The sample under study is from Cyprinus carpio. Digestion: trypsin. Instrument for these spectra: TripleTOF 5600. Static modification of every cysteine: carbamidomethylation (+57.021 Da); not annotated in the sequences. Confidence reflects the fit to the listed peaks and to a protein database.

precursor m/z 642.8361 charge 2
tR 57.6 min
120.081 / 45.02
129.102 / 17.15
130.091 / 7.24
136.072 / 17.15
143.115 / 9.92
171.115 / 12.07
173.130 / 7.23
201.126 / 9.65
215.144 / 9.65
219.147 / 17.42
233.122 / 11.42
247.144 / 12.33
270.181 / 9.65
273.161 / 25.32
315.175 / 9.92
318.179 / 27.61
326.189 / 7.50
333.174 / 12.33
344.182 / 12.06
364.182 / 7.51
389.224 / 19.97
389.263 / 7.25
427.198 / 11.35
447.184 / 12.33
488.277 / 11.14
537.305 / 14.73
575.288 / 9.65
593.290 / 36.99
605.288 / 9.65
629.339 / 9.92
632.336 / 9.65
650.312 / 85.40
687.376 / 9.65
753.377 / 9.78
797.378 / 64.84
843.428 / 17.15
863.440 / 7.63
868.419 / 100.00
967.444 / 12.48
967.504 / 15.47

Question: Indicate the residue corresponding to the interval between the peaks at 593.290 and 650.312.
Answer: The separation is 57.022, consistent with glycine (G) at residue mass 57.021.

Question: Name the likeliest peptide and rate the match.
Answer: VAFVAFGPYEGK
Probability correct: 99%

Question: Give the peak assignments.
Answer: 120.081 Imm-F, 129.102 y1-H2O, 171.115 b2, 219.147 int FV-CO, 247.144 int FV, 318.179 b3, 333.174 y3, 447.184 int GPYE, 488.277 b5, 575.288 y5-H2O, 593.290 y5, 650.312 y6, 797.378 y7, 868.419 y8, 967.504 y9

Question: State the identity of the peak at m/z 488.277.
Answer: Ion: b5. m/z: 488.277. Corresponds to the first 5 residues (VAFVA), charge 1+.